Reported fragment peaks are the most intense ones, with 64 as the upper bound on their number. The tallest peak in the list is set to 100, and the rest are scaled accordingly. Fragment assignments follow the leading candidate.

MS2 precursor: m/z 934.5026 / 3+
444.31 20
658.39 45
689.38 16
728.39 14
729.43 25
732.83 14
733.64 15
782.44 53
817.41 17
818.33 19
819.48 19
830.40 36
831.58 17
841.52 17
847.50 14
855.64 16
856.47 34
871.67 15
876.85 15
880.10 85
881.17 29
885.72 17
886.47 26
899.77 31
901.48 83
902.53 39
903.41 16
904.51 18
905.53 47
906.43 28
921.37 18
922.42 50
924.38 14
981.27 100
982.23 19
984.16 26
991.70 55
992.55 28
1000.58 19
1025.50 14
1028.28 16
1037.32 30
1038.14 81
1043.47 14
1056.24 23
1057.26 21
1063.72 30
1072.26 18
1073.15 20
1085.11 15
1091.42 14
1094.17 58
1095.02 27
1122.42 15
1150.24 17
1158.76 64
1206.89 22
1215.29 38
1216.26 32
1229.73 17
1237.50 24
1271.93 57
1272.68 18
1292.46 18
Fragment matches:
y4: 444.31
y6 +VD: 658.39
y7 +A: 729.43
y8 +T: 830.40
y9 +A: 901.48
y10 +V: 1000.58
y17 2+: 880.10
y19 2+ +TT: 981.27
y21 2+ +II: 1094.17
y22 2+ +E: 1158.76
y23 2+ +L: 1215.29
y24 2+ +L: 1271.93
b6: 728.39
b7 +I: 841.52
b9 +TT: 1043.47
b9-H2O: 1025.50
b20-H2O 2+: 1063.72
b19 2+ or y20 2+: 1037.32
b21 2+ or b10-H2O: 1122.42
y9 isotope: 902.53
Sequences that fit:
* MQLLEIITTPETSKDTVATAVDVGLR 99%
PTMs: none; Formula: C121H209N31O42S; Calculated mass: 2800.4892 Da; Explained intensity: 43%; Bonds covered: 13 of 25; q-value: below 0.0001; Precursor neutral mass: 2800.486 Da; Order taken from the database: M1-Q2, P10-T16, V21-D22, V23-R26

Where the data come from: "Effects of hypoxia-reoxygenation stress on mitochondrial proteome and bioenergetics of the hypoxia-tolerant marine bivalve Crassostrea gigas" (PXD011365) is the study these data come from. Sample: Magallana gigas. Recorded for this sample: material: gill mitochondria; extract: phosphoprotein-enriched mitochondrial proteins. Digestion enzyme: trypsin. MS2 resolution: low (0.5 m/z tolerance).